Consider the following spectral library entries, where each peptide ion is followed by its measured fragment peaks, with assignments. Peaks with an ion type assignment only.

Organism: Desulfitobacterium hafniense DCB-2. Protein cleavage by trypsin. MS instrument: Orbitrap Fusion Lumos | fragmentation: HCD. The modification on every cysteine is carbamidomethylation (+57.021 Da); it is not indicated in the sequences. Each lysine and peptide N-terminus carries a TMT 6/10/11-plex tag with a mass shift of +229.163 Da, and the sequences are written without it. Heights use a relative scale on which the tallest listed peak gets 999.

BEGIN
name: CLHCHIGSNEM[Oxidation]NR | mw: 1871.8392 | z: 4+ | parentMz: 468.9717
n	M/Z	Int.	label
1	110.072	999	Imm-H
2	640.350	398	b(3)
3	800.382	396	b(4)
4	503.290	333	b(2)
5	390.205	320	b(1)
6	289.165	228	y(2)
7	372.202	203	y(3)-CH4SO
8	175.121	179	y(1)
9	772.387	169	a(4)
10	320.679	162	b(3) 2+
11	501.246	141	y(4)-CH4SO
12	612.355	137	a(3)
13	270.104	134	internal HC-CO
14	400.695	132	b(4) 2+
15	272.138	130	y(2)-NH3
16	298.100	123	internal HC
17	436.201	105	y(3)
18	102.056	102	Imm-E
19	759.344	101	y(7)-CH4SO
20	362.210	94	a(1)
21	230.172	93	cleaved tag
22	475.295	77	a(2)
23	133.044	74	Imm-C(cam)
END
P(correct): 99%

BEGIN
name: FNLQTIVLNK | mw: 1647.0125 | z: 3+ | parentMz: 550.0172
n	M/Z	Int.	label
1	490.324	999	y(2)
2	491.286	884	b(2)
3	603.408	815	y(3)
4	230.172	654	cleaved tag
5	833.479	628	b(5)
6	702.477	600	y(4)
7	604.371	557	b(3)
8	732.431	547	b(4)
9	815.469	536	b(5)-H2O
10	376.280	433	y(1)
11	576.376	184	a(3)
12	946.564	160	b(6)
13	805.485	124	a(5)
14	187.146	122	internal TI-CO
15	473.297	114	y(2)-NH3
16	377.243	103	b(1)
17	928.553	91	b(6)-H2O
18	704.435	80	a(4)
19	815.564	63	y(5)
20	101.072	61	Imm-Q
21	916.612	57	y(6)
22	215.141	55	internal TI
END
P(correct): 99%

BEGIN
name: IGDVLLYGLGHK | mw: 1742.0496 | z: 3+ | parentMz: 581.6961
n	M/Z	Int.	label
1	727.462	999	b(5)
2	515.308	675	b(3)
3	614.378	525	b(4)
4	376.280	497	y(1)
5	570.361	444	y(3)
6	840.549	438	b(6)
7	136.077	425	Imm-Y
8	257.173	299	y(2) 2+
9	110.072	237	Imm-H
10	903.534	202	y(6)
11	740.468	202	y(5)
12	230.172	191	cleaved tag
13	285.684	131	y(3) 2+
14	1060.635	128	b(8)
15	195.089	111	internal GH
16	513.341	88	y(2)
END
P(correct): 99%

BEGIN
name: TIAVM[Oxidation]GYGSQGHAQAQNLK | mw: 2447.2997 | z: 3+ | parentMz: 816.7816
n	M/Z	Int.	label
1	515.345	999	b(3)
2	110.072	848	Imm-H
3	614.415	834	b(4)
4	230.173	717	cleaved tag
5	376.281	527	y(1)
6	444.308	486	b(2)
7	331.222	445	b(1)
8	802.508	440	y(5)
9	586.420	387	a(4)
10	603.410	365	y(3)
11	754.475	359	b(6)-CH4SO
12	1001.605	308	y(7)
13	136.077	292	Imm-Y
14	489.366	288	y(2)
15	167.095	281	internal GH-CO
16	930.567	279	y(6)
17	731.470	256	y(4)
18	697.453	250	b(5)-CH4SO
19	416.312	230	a(2)
20	1246.675	190	b(11)-CH4SO
21	913.542	186	y(6)-NH3
22	195.090	178	internal GH
23	917.540	173	b(7)-CH4SO
24	209.106	159	internal HA
25	303.227	158	a(1)
26	974.562	153	b(8)-CH4SO
27	818.474	148	b(6)
28	714.444	136	y(4)-NH3
29	761.452	135	b(5)
30	1061.595	129	b(9)-CH4SO
31	200.105	116	internal AQ
32	487.350	101	a(3)
33	1189.654	100	b(10)-CH4SO
34	266.128	100	internal GHA
35	181.110	77	internal HA-CO
36	984.579	72	y(7)-NH3
END
P(correct): 99%

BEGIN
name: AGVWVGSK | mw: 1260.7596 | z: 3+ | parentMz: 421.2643
n	M/Z	Int.	label
1	457.302	999	b(3)
2	520.335	774	y(3)
3	429.307	582	a(3)
4	358.233	535	b(2)
5	159.093	482	Imm-W
6	643.383	307	b(4)
7	230.173	252	cleaved tag
8	376.280	224	y(1)
9	615.388	210	a(4)
10	463.313	177	y(2)
11	502.324	117	y(3)-H2O
12	301.211	91	b(1)
13	619.404	83	y(4)
14	273.215	43	a(1)
15	330.238	42	a(2)
16	251.666	26	y(3)-H2O 2+
17	601.394	21	y(4)-H2O
18	445.302	17	y(2)-H2O
19	232.160	15	y(2) 2+
END
P(correct): 99%